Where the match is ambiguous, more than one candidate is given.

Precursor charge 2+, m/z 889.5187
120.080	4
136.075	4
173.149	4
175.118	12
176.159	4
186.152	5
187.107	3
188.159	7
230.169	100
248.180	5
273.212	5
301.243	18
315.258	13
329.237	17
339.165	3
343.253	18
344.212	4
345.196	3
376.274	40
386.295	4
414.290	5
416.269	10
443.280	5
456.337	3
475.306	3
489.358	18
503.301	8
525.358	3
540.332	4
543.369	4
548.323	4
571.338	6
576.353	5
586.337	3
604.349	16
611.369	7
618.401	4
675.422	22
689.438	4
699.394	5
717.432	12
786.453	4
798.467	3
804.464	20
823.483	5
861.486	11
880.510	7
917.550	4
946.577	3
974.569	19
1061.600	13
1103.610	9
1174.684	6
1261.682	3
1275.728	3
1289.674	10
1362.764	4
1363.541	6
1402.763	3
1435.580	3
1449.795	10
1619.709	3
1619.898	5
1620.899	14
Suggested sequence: (tmt)-VSSTLSGLEGELK(tmt) (almost certain)
Mods: a TMT 6/10/11-plex tag on the N-terminus and a TMT 6/10/11-plex tag on K13
Mass error: -0.6 ppm
Bond coverage: 12 of 12
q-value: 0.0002
Taxon: Drosophila melanogaster
Observed mass: 1777.023 Da
Residues whose order the peaks leave open: none
Assigned peaks:
mz,ion
376.274,y1 +K(tmt)
489.358,y2 +L
618.401,y3 +E
675.422,y4 +G
917.550,y6 +LE
1061.600,y8 +SG
1174.684,y9 +L
1275.728,y10 +T
1362.764,y11 +S
1449.795,y12 +S
329.237,b1 +(tmt)-V
416.269,b2 +S
503.301,b3 +S
604.349,b4 +T
717.432,b5 +L
804.464,b6 +S
861.486,b7 +G
974.569,b8 +L
1103.610,b9 +E
1289.674,b11 +GE
1402.763,b12 +L
586.337,b4-H2O
786.453,b6-H2O
301.243,a1
475.306,a3
576.353,a4
689.438,a5
946.577,a8
1261.682,a11
880.510,precursor-H2O++
230.169,cleaved tag

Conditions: The sample material stems from Drosophila melanogaster. Recorded for this sample: run type: fraction series; strain: w1118; material: thorax (skeletal muscle), male; mixed conditions: age 1 week and 8 weeks; fraction: 5. Protein digestion was performed with trypsin. Spectra from Orbitrap Fusion, fragmentation method HCD.